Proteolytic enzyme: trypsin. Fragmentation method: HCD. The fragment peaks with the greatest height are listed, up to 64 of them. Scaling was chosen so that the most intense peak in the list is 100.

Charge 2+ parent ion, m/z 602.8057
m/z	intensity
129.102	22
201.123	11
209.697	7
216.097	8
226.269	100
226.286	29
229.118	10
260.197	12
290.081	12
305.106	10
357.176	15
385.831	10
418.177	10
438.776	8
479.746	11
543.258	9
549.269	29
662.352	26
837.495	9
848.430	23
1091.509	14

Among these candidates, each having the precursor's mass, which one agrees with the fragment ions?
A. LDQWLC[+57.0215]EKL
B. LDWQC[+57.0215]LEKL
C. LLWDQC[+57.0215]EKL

Candidate A, LDQWLC[+57.0215]EKL. Looking at matched b and y ions, we get 8 for A, 5 for B and 3 for C.

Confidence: very strong
Assigned peaks: y4 (549.269); y5 (662.352); y6 (848.430); b3 (357.176); y8 (1091.509); y2 (260.197); internal-C[+57.0215]E (290.081); a2 (201.123); y7-H2O++ (479.746); b2 (229.118); internal-C[+57.0215]EK (418.177); b4 (543.258)